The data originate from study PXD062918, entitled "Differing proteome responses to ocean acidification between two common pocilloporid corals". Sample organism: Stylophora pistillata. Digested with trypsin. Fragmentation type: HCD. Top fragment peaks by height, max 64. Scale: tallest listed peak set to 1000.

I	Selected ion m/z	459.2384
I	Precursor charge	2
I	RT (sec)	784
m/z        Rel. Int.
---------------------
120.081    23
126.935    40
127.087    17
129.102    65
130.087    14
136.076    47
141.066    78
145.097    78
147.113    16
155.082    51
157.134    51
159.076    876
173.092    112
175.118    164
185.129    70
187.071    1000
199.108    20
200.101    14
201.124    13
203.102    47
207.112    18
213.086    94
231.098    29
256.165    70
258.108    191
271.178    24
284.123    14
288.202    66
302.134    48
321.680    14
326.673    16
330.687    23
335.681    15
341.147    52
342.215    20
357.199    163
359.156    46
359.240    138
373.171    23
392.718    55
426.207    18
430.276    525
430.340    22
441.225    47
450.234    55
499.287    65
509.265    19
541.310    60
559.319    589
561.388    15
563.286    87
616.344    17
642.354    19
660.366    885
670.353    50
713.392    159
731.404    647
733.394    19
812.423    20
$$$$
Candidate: DAATEAAIR
ID confidence: confident, 99%
Lower-ranked matches: none
Theoretical neutral mass: 916.4614 Da; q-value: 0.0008; Protein: Receptor expression-enhancing protein (REEP5, A0A2B4RU63); Protein positions: 173-181; Taxon: Stylophora pistillata; Measured neutral mass: 916.462 Da
Peak assignments: 175.118 (y1), 288.202 (y2), 359.240 (y3), 430.276 (y4), 559.319 (y5), 660.366 (y6), 330.687 (y6²⁺), 731.404 (y7), 187.071 (b2), 258.108 (b3), 359.156 (b4), 271.178 (y2-NH3), 342.215 (y3-NH3), 541.310 (y5-H2O), 642.354 (y6-H2O), 321.680 (y6-H2O²⁺), 713.392 (y7-H2O), 357.199 (y7-H2O²⁺), 392.718 (y8-H2O²⁺), 341.147 (b4-H2O), 159.076 (a2), 450.234 (precursor-H2O²⁺), 145.097 (internal AT-CO), 155.082 (internal AT-H2O), 157.134 (internal AI-CO), 173.092 (internal AT), 185.129 (internal AI), 203.102 (internal TE-CO), 213.086 (internal TE-H2O), 231.098 (internal TE), 256.165 (internal AAI), 284.123 (internal ATE-H2O), 302.134 (internal ATE), 373.171 (internal AATE)